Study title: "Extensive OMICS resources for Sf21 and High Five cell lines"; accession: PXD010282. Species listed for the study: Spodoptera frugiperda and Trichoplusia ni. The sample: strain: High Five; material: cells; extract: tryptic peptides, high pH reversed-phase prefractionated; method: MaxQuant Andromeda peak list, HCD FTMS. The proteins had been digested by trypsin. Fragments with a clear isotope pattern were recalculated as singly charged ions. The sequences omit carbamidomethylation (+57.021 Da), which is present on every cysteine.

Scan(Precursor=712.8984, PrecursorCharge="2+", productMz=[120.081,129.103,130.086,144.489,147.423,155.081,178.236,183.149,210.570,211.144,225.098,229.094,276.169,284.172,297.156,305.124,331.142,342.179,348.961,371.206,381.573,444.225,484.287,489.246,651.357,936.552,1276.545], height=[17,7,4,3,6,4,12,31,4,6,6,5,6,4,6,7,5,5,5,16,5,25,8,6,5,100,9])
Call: LGGNFPLEIISHK
Confidence: 90%
Other possibilities: none close
Calculated monoisotopic mass: 1423.7823 Da; Intensity explained: 68%; Bond coverage: 5 of 12; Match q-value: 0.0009; Protein match: Inosine triphosphate pyrophosphatase (LOC113501491, A0A7E5WDF6); Location: 23-35; Precursor neutral mass: 1423.782 Da; Specificity: one end was not made by the enzyme; Residues whose order the peaks leave open: L1-N4, P6-I9, H12-K13
What each peak is:
m/z 936.552: y8
m/z 183.149: internal PL-CO
m/z 120.081: imm(F)
m/z 371.206: y3
m/z 484.287: y4
m/z 129.103: y1-H2O
m/z 211.144: internal PL
m/z 489.246: b5
m/z 225.098: internal SH
m/z 342.179: b4
m/z 229.094: internal GGN
m/z 284.172: y2
m/z 130.086: y1-NH3